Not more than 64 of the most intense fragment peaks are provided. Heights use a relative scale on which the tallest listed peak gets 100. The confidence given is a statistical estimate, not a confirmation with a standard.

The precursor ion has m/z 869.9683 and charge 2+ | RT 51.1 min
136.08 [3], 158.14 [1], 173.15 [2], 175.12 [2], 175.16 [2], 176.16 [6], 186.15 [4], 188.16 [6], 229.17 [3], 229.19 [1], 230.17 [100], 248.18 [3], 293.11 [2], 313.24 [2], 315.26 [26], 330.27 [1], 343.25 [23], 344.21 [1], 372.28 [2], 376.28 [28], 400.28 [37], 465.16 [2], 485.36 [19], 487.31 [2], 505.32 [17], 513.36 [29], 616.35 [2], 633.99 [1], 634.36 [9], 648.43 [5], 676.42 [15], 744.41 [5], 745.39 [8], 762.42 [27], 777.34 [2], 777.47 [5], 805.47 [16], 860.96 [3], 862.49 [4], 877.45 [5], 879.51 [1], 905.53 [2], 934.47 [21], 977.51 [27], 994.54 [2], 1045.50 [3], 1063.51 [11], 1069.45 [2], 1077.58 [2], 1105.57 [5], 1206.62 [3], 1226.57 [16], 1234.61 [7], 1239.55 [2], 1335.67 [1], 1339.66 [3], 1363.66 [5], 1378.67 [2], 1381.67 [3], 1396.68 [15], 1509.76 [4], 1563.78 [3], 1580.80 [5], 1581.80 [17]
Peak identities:
376.28	y1 +K(tmt)
505.32	y2 +E
634.36	y3 +E
762.42	y4 +Q
877.45	y5 +D
934.47	y6 +G
1063.51	y7 +E
1226.57	y8 +Y
1339.66	y9 +I
1396.68	y10 +G
343.25	b1 +(tmt)-I
400.28	b2 +G
513.36	b3 +I
676.42	b4 +Y
805.47	b5 +E
862.49	b6 +G
977.51	b7 +D
1105.57	b8 +Q
1234.61	b9 +E
1363.66	b10 +E
487.31	y2-H2O
616.35	y3-H2O
744.41	y4-H2O
745.39	y4-NH3
1045.50	y7-H2O
1378.67	y10-H2O
315.26	a1
372.28	a2
485.36	a3
648.43	a4
777.47	a5
1077.58	a8
1206.62	a9
1335.67	a10
860.96	parent-H2O 2+
293.11	YE internal
465.16	YEGD internal
136.08	imm(Y)
230.17	cleaved tag
Sequences that fit:
  (tmt)-IGIYEGDQEEK(tmt) (confidence 0.99)
Modifications: a TMT 6/10/11-plex tag on the N-terminus and a TMT 6/10/11-plex tag on K11
Theoretical neutral mass: 1737.9191 Da
Mass error: +1.7 ppm
Cleavages seen: 10 of 10
Protein match: Protein windpipe (wdp, Q9W266)
Species: Drosophila melanogaster
Stretches of unproven order: none

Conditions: The origin of the sample is Drosophila melanogaster. Sample details: run type: fraction series; strain: w1118; material: thorax (skeletal muscle), male; mixed conditions: age 1 week and 8 weeks; fraction: 11. The enzyme used for digestion was trypsin. Acquired on Orbitrap Fusion with HCD.